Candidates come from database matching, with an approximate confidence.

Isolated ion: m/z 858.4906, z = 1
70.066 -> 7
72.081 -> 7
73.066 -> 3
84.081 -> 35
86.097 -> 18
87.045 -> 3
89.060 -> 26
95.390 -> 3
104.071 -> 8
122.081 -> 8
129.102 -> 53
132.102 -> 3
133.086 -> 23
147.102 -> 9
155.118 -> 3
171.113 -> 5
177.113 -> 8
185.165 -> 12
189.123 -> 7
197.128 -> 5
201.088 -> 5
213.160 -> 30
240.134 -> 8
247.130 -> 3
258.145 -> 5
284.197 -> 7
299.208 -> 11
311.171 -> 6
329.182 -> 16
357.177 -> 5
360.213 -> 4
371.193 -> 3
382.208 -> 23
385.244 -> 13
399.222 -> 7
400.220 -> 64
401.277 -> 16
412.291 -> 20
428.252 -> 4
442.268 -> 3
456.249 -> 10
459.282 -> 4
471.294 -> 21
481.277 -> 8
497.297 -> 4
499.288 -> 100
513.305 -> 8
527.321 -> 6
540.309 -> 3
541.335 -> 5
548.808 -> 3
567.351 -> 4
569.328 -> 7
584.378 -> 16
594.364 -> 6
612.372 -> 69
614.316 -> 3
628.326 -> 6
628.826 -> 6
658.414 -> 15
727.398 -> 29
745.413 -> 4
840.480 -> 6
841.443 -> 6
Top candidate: AEKAVIDL
ID confidence: 0.80
Could also be: EAKAVIDI (0.15)
Neutral mass: 857.483 Da
Ions assigned, taking the likeliest candidate: 72.081 Imm-V | 84.081 Imm-K-NH3 | 86.097 Imm-L/I | 132.102 y1 | 171.113 int AV | 185.165 int VI-CO | 201.088 b2 | 213.160 int VI | 240.134 int EK-H2O | 247.130 y2 | 258.145 int EK | 284.197 int AVI | 299.208 int KAV | 329.182 b3 | 360.213 y3 | 382.208 b4-H2O | 399.222 int AVID | 400.220 b4 | 412.291 int KAVI | 428.252 int EKAV | 459.282 y4 | 471.294 a5 | 481.277 b5-H2O | 499.288 b5 | 584.378 a6 | 594.364 b6-H2O | 612.372 b6 | 658.414 y6 | 727.398 b7 | 840.480 precursor-H2O

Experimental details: Sample from Homo sapiens. Sample conditions: strain: HMy2.C1R transfected with HLA-B*40:02; material: B lymphoblastoid cells; extract: HLA class I-bound peptides (W6/32 immunoaffinity, acid elution). The workflow contained no protease digestion step. The peptide ions were fragmented by HCD; the mass spectrometer was Q Exactive.